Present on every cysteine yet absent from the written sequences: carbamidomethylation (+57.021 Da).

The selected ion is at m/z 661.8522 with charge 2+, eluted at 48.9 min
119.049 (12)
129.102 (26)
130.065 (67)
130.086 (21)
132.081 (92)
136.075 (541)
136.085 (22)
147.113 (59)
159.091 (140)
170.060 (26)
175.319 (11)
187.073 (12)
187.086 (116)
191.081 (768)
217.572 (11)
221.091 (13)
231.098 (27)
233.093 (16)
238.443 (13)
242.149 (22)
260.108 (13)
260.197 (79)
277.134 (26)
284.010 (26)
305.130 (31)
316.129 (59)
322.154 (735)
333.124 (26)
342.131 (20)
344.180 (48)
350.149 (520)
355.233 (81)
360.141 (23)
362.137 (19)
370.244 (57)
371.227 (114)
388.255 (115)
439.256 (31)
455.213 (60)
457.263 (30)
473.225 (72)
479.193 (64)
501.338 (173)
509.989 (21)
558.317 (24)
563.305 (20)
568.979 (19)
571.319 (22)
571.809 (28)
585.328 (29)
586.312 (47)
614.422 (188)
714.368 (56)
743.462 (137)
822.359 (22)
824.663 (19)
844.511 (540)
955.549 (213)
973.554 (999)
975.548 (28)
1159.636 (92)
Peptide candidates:
1. YWETELLQLK - high
Modifications: none
Chemical formula: C63H95N13O18
Calculated monoisotopic mass: 1321.6918 Da
Error: -1.5 ppm
Intensity explained: 76%
Neutral mass: 1321.690 Da
Residues whose order the peaks leave open: none
Assigned peaks:
119.049 (12) (unknown)
129.102 (26) (y1-H2O)
130.065 (67) (unknown)
130.086 (21) (y1-NH3)
132.081 (92) (unknown)
136.075 (541) (imm Y)
136.085 (22) (unknown)
147.113 (59) (y1)
159.091 (140) (imm W)
170.060 (26) (unknown)
175.319 (11) (unknown)
187.073 (12) (unknown)
187.086 (116) (unknown)
191.081 (768) (unknown)
217.572 (11) (unknown)
221.091 (13) (unknown)
231.098 (27) (int. ET)
233.093 (16) (unknown)
238.443 (13) (unknown)
242.149 (22) (int. LQ)
260.108 (13) (unknown)
260.197 (79) (y2)
277.134 (26) (unknown)
284.010 (26) (unknown)
305.130 (31) (unknown)
316.129 (59) (int. WE)
322.154 (735) (a2)
333.124 (26) (unknown)
342.131 (20) (int. ETE-H2O)
344.180 (48) (int. TEL)
350.149 (520) (b2)
355.233 (81) (int. LLQ)
360.141 (23) (int. ETE)
362.137 (19) (unknown)
370.244 (57) (y3-H2O)
371.227 (114) (y3-NH3)
388.255 (115) (y3)
439.256 (31) (unknown)
455.213 (60) (unknown)
457.263 (30) (int. TELL)
473.225 (72) (int. ETEL)
479.193 (64) (b3)
501.338 (173) (y4)
509.989 (21) (unknown)
558.317 (24) (unknown)
563.305 (20) (unknown)
568.979 (19) (unknown)
571.319 (22) (y9-H2O^2+)
571.809 (28) (y9-NH3^2+)
585.328 (29) (unknown)
586.312 (47) (unknown)
614.422 (188) (y5)
714.368 (56) (unknown)
743.462 (137) (y6)
822.359 (22) (b6)
824.663 (19) (unknown)
844.511 (540) (y7)
955.549 (213) (y8-H2O)
973.554 (999) (y8)
975.548 (28) (unknown)
1159.636 (92) (y9)

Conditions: The specimen is from Homo sapiens. MS/MS fragmentation: HCD.